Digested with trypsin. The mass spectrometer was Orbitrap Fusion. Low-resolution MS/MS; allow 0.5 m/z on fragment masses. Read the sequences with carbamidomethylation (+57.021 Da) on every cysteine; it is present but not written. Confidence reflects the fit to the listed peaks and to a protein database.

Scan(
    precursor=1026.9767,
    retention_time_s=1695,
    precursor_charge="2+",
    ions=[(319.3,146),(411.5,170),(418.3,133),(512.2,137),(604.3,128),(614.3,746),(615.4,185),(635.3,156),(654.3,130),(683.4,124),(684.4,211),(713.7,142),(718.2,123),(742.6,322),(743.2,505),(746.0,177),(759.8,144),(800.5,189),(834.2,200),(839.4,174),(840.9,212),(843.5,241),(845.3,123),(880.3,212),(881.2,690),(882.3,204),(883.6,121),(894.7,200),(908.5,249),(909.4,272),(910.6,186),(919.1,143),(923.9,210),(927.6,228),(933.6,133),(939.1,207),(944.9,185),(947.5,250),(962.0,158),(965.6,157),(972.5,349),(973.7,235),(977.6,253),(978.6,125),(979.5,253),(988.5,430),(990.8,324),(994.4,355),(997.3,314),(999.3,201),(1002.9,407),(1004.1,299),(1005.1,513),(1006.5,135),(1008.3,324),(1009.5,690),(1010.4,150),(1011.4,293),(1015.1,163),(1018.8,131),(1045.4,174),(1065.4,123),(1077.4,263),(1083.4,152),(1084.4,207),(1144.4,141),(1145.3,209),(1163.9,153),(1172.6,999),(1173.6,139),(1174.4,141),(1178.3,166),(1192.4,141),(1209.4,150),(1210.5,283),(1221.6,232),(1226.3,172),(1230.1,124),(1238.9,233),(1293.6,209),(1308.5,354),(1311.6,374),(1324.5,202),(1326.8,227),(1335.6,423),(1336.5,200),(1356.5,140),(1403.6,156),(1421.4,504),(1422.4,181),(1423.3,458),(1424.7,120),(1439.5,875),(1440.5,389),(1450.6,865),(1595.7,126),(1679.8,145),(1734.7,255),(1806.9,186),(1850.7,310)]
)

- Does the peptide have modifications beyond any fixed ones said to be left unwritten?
  Yes, oxidation on M2.

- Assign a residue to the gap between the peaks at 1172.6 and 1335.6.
  Measured gap 163.0 versus residue mass 163.1: a match to tyrosine (Y).

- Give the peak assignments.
  * 1172.6 = y12
* 1439.5 = b13
* 1450.6 = y14
* 614.3 = y6
* 881.2 = b7
* 1335.6 = y13
* 1440.5 = b13 isotope
* 1311.6 = b11
* 972.5 = y10
* 1210.5 = b10
* 1734.7 = b16
* 977.6 = y18²⁺
* 843.5 = y9
* 973.7 = y10 isotope
* 882.3 = b7 isotope
* 1336.5 = y13 isotope
* 1806.9 = y17
* 615.4 = y6 isotope
* 319.3 = y3
* 1192.4 = b10-H2O
* 1173.6 = y12 isotope
* 418.3 = y4
* 718.2 = b6

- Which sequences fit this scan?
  {"VM[Oxidation]DQIDYAEETGAPVVDGK": 0.99}

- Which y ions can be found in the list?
  y3, y4, y6, y9, y10, y12, y13, y14, y17 and y18.

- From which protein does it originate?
  Aldehyde dehydrogenase EutE (PTZ04_17040, A0ABT5UVU4), residues 15 to 33 (not unique: other genes encoding it, 2).

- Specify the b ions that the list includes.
  b6, b7, b10, b11, b13 and b16.

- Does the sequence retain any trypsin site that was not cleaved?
  Zero missed sites.